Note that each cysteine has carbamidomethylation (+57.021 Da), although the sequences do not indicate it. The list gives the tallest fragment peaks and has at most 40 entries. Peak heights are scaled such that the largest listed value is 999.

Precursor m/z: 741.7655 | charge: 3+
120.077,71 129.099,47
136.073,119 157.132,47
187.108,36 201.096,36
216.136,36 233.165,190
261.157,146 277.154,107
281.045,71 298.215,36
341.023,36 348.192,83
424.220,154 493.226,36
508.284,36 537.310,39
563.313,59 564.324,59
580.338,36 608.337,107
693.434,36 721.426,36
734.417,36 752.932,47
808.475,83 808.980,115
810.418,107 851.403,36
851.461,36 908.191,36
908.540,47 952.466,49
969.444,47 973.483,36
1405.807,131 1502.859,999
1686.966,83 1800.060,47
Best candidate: LFYLALPPSTFTVVASQLKK
ID confidence: 90%
Molecular formula: C108H171N23O27 | Mass error: +1.4 ppm | Intensity explained: 66% | Backbone bonds with an ion: 6 of 19 | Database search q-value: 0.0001 | Residues whose order the peaks leave open: L1-F2, P8-K20
Marked peaks: 1405.807 [y13]; 1502.859 [y14]; 808.475 [y15++]; 1686.966 [y16]; 1800.060 [y17]; 261.157 [b2]; 424.220 [b3]; 537.310 [b4]; 608.337 [b5]; 721.426 [b6]; 233.165 [a2]; 693.434 [a6]; 277.154 [int(YL)]; 348.192 [int(YLA)]; 808.980 [y15++ isotope]

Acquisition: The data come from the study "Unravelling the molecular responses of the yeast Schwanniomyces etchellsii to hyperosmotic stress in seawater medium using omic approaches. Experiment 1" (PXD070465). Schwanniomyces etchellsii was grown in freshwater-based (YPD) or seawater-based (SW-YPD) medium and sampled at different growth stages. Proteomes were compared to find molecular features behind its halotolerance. Experimental condition: organism: Schwanniomyces etchellsii; strain: CECT 11406; material: yeast cells. Peptides were generated by digestion with trypsin. The instrument was TripleTOF 6600+.